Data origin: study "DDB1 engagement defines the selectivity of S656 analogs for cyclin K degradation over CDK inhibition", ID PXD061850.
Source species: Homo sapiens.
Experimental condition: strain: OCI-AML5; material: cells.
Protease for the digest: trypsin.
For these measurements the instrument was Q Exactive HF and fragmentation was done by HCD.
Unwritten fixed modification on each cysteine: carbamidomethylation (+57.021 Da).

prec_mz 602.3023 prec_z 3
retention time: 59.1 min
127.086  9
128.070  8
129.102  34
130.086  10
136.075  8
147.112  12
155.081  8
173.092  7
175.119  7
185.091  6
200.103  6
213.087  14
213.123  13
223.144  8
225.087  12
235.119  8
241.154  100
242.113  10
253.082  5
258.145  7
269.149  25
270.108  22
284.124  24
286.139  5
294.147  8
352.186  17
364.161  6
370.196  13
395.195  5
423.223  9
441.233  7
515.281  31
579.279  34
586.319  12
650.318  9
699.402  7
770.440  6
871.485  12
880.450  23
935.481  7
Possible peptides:
* [Delta:H(2)C(2)]-QDLPDAMKPHEIQEK - tentative, 40%
* anything else - tentative, 60%
Measured neutral mass: 1803.885 Da
Interpreted peaks: y1 147.112, y7 880.450, b1 155.081, b2 270.108, y1-H2O 129.102, y1-NH3 130.086, y2-H2O 258.145, b2-NH3 253.082, a1 127.086, a2 242.113